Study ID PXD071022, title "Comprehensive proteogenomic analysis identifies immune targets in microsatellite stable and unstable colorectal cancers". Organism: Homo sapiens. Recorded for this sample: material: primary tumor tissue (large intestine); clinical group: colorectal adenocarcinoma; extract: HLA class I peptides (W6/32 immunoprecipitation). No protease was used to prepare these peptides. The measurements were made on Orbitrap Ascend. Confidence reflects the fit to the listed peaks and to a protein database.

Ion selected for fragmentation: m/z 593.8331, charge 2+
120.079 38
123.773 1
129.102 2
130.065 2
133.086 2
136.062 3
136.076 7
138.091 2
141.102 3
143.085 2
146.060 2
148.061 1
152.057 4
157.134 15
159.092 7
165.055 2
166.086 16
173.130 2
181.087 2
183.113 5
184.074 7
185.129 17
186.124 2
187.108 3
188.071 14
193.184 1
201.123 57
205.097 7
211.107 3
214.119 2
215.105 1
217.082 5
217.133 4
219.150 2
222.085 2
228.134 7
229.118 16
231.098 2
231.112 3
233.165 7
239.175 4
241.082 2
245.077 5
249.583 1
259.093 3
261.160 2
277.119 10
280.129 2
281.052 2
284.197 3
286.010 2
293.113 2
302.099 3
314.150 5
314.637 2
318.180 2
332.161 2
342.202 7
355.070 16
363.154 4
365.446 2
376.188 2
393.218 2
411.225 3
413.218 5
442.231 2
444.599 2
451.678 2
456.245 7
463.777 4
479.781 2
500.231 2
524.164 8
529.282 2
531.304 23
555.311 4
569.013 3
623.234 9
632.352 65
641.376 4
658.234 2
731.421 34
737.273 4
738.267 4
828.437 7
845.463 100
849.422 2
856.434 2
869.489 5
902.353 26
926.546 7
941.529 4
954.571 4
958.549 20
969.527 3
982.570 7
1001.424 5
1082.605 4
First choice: DLINVTGRLW [near certain, 99%]
Modifications: none
Monoisotopic mass: 1185.6506 Da
Precursor error: +0.9 ppm
From protein: Lariat debranching enzyme (DBR1, Q9UK59)
Location: 294-303
Residues the ladder does not order: D1-L2, G7-R8
What each peak is: 205.097 is y1+, 318.180 is y2+, 531.304 is y4+, 632.352 is y5+, 731.421 is y6+, 845.463 is y7+, 958.549 is y8+, 479.781 is y8++, 229.118 is b2+, 342.202 is b3+, 456.245 is b4+, 555.311 is b5+, 869.489 is b8+, 982.570 is b9+, 828.437 is y7-NH3+, 941.529 is y8-NH3+, 211.107 is b2-H2O+, 201.123 is a2+, 954.571 is a9+, 186.124 is internal NV-CO, 214.119 is internal NV, 228.134 is internal IN, 159.092 is immonium W